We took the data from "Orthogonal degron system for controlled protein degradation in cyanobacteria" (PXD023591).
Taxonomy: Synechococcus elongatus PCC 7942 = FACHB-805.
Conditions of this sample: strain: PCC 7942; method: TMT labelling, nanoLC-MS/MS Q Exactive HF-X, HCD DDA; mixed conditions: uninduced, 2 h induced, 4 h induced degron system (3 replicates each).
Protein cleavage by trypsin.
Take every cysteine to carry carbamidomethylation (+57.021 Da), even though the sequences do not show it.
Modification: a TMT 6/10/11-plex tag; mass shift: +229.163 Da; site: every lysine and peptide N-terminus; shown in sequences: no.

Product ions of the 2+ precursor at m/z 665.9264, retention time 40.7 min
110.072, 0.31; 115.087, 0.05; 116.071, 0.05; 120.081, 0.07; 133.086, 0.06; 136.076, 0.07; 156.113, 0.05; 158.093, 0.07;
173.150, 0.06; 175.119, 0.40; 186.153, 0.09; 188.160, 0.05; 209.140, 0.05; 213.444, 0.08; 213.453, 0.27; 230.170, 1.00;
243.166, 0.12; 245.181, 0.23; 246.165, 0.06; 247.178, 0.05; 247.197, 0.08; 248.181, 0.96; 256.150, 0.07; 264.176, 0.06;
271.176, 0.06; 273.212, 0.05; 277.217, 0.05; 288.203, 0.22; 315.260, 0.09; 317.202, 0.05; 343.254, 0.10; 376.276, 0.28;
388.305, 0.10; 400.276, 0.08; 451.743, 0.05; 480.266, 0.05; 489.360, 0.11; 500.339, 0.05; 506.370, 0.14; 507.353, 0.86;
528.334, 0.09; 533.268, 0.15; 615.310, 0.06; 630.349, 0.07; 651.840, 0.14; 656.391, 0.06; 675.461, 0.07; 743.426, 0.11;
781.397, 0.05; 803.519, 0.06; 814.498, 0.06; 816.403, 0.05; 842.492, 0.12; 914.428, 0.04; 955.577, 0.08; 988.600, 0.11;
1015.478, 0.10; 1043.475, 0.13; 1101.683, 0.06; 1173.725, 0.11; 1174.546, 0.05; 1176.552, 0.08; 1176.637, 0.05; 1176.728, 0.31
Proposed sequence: LGQQSVIK
Reliability: near certain
Modifications: only the fixed ones; Elemental formula: C54[13C]8H109N13[15N]2O16; Calculated monoisotopic mass: 1329.8386 Da; Precursor error: -0.3 ppm; Intensity explained: 28%; Cleavages seen: 7 of 7; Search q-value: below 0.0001; Precursor neutral mass: 1329.838 Da
Ions assigned:
cleaved tag: 230.170
a1: 315.260
b1: 343.254
y1: 376.276
b2: 400.276
y2: 489.360
a3: 500.339
b3: 528.334
b4: 656.391
y4: 675.461
b5: 743.426
y5: 803.519
a6: 814.498
b6: 842.492
b7: 955.577
y7: 988.600